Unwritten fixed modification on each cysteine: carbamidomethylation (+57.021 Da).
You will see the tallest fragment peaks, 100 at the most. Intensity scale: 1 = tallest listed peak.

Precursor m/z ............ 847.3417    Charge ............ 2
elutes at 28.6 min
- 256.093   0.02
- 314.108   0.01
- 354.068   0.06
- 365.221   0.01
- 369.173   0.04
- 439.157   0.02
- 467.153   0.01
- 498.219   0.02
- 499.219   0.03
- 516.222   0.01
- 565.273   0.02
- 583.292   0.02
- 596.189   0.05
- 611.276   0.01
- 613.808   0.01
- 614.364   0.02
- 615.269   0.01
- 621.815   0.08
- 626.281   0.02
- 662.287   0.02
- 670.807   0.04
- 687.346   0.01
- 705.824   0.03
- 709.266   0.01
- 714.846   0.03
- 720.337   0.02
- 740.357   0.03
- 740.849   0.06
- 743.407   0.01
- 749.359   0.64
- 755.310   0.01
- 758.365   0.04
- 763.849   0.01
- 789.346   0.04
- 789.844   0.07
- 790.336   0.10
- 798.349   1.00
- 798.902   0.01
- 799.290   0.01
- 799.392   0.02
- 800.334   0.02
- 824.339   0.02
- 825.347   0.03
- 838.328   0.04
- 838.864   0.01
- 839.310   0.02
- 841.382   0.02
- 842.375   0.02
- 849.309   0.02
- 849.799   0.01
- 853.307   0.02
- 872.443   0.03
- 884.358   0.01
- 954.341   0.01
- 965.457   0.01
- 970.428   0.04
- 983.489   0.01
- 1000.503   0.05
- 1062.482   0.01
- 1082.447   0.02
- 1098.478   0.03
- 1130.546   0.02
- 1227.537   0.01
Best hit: S[Phospho]GELEQEEERLS[Phospho]K
Est. probability: 99%
Modified residues: phosphorylation on S1 and phosphorylation on S12 | Chemical formula: C62H106N18O33P2 | Share of listed intensity explained: 56% | Protein's organism: Homo sapiens | Neutral mass: 1692.669 Da | Order not shown by the fragments: G2-E3, R10-L11, S12-K13
Ion assignments:
ion	m/z
precursor-H3PO4(2+)	798.349
y10-H3PO4(2+)	621.815
b3	354.068
b5	596.189
y8-H3PO4	1000.503
precursor-H2O(2+)	838.328
b4-H3PO4	369.173
y10(2+)	670.807
y7	970.428
y8	1098.478
y12-H3PO4(2+)	714.846
y7-H3PO4	872.443
y9-H3PO4(2+)	565.273
b6-H3PO4	626.281
b3-H3PO4	256.093
y6-NH3	824.339
y5-H3PO4	614.364
a4	439.157
b5-H3PO4	498.219
b7	853.307
y6	841.382
y10-NH3(2+)	662.287
y4	583.292
y9	1227.537
b7-H3PO4	755.310
y6-H3PO4	743.407
b4	467.153
y12(2+)	763.849
b8-H3PO4	884.358
y2	314.108

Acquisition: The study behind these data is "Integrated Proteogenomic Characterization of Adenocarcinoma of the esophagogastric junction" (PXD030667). The sample comes from Homo sapiens. Tissue ground in liquid nitrogen, Triton X-100 lysis, TCA precipitation, trypsin digestion; IMAC phosphopeptide enrichment for phosphoproteome; nanoElute nanoLC on 25 cm C18 column, timsTOF Pro in PASEF mode. Protease: trypsin.